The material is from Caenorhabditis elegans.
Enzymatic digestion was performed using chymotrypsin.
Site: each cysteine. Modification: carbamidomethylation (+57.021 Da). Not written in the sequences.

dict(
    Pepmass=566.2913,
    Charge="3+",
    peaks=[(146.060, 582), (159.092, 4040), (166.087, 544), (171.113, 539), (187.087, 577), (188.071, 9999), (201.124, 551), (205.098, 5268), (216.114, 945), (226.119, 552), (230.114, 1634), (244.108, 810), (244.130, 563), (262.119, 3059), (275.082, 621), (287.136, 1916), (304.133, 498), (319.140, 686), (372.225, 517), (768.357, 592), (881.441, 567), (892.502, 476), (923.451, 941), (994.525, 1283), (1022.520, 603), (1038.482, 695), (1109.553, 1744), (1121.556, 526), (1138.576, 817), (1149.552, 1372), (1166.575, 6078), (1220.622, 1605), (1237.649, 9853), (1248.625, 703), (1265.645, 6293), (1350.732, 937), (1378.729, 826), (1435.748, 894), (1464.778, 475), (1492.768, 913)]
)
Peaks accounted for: 205.10 is y1 +W, 262.12 is y2 +G, 319.14 is y3 +G, 244.13 is b2 +KD, 892.50 is b7, 1109.55 is b9 +CG, 1166.58 is b10 +G, 1265.65 is b11 +V, 1378.73 is b12 +I, 1435.75 is b13 +G, 1492.77 is b14 +G, 187.09 is y1-H2O, 244.11 is y2-H2O, 226.12 is b2-H2O, 1149.55 is b10-NH3, 1248.63 is b11-NH3, 1138.58 is a10, 1237.65 is a11, 1350.73 is a12, 1464.78 is a14, 171.11 is IG internal, 275.08 is CGG internal, 159.09 is imm(W)
Best hit: KDLIERHCGGVIGGW (firm, 99%)
Modifications: only the fixed ones
Precursor error: +0.3 ppm
Explained intensity: 67%
Cleavages seen: 8 of 14
Observed mass: 1695.852 Da